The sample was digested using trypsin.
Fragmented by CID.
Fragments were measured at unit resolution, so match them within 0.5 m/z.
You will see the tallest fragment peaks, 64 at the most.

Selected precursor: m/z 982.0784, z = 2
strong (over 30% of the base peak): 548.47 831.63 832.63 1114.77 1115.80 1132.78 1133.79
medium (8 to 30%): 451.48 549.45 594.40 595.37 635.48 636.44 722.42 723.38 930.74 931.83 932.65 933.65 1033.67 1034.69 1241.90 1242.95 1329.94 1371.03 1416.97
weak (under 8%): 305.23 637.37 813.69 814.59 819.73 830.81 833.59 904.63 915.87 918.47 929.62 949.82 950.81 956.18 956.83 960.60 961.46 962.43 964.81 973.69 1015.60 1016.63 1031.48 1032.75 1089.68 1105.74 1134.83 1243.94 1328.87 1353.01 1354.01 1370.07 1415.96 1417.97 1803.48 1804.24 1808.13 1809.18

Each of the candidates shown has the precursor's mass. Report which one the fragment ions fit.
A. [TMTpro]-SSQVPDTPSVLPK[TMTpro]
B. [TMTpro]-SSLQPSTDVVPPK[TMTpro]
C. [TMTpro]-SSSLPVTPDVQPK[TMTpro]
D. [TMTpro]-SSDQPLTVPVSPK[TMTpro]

Answer: D ([TMTpro]-SSDQPLTVPVSPK[TMTpro]). Matched b and y ions per candidate: 4 for A, 5 for B, 4 for C and 16 for D.

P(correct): 0.99
Fragment annotation: [(451.48, "y1+"), (548.47, "y2+"), (549.45, "y2+ isotope"), (594.40, "b3+"), (595.37, "b3+ isotope"), (635.48, "y3+"), (636.44, "y3+ isotope"), (722.42, "b4+"), (723.38, "b4+ isotope"), (813.69, "y5-H2O+"), (814.59, "y5-NH3+"), (831.63, "y5+"), (904.63, "a6+"), (930.74, "y6+"), (932.65, "b6+"), (1015.60, "b7-H2O+"), (1016.63, "b7-NH3+"), (1033.67, "b7+"), (1114.77, "b8-H2O+"), (1132.78, "b8+"), (1241.90, "y9+"), (1328.87, "b10+"), (1353.01, "y10-NH3+"), (1370.07, "y10+"), (1415.96, "b11+")]